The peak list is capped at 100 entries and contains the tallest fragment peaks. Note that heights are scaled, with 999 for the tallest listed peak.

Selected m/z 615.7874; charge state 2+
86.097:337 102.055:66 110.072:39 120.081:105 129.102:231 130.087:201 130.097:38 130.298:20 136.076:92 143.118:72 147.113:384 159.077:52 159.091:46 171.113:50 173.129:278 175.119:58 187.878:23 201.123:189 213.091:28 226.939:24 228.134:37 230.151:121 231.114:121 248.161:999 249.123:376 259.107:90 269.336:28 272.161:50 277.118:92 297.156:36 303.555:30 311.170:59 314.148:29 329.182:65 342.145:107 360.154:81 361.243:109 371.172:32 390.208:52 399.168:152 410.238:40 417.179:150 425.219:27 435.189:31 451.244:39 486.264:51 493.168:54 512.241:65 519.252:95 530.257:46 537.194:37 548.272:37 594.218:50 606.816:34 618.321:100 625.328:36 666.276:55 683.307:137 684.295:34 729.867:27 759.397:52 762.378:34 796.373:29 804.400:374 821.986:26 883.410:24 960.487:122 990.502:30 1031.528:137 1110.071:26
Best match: EFTGLGNC(+47.98)ITK
Certainty: very likely
Next best: none found
PTMs: trioxidation on C8
Formula: C51H83N13O20S
Monoisotopic mass: 1229.5598 Da
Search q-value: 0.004
Observed mass: 1229.560 Da
Annotation:
ion	m/z
y1 +K	147.113
y2 +T	248.161
y3 +I	361.243
y4 +C(+47.98)	512.241
y6 +GN	683.307
y7 +L	796.373
b2 +EF	277.118
b4 +TG	435.189
b5 +L	548.272
y1-18	129.102
y1-17	130.087
y2-18	230.151
y6-17	666.276
b2-18	259.107
b3-18	360.154
b4-18	417.179
b5-18	530.257
a1	102.055
a2	249.123
internal GL-28	143.118
internal TG	159.077
internal GL	171.113
internal GLG	228.134
internal TGL	272.161
internal TGLG	329.182
imm L/I	86.097
imm F	120.081

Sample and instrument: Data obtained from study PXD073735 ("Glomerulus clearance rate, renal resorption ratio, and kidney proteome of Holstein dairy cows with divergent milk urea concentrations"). Sample origin: Bos taurus. The sample: strain: German Holstein; material: kidney cortex and medulla; medium: total mixed ration, 15% crude protein. The digest was prepared with trypsin. Instrument: Q Exactive HF.